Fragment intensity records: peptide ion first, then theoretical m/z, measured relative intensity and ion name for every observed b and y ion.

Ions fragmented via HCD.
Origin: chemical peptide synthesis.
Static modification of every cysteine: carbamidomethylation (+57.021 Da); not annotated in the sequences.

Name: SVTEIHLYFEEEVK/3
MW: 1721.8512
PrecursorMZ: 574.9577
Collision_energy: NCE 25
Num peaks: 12
147.113 1 y1
187.108 13 b2
246.181 3 y2
597.295 6 y9++
653.838 8 y10++
718.359 4 y11++
768.883 100 y12++
780.377 3 y6
818.417 1 y13++
943.441 5 y7
1056.525 3 y8
1193.584 2 y9

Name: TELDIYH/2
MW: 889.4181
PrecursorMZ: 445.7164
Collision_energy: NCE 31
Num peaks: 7
156.077 100 y1
231.098 49 b2
319.140 58 y2
432.224 12 y3
547.251 24 y4
660.335 32 y5
789.378 4 y6

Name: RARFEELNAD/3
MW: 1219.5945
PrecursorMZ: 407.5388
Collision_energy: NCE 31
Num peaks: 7
134.045 29 y1
205.082 9 y2
330.682 13 b5++
395.204 81 b6++
451.746 35 b7++
508.767 100 b8++
544.286 7 b9++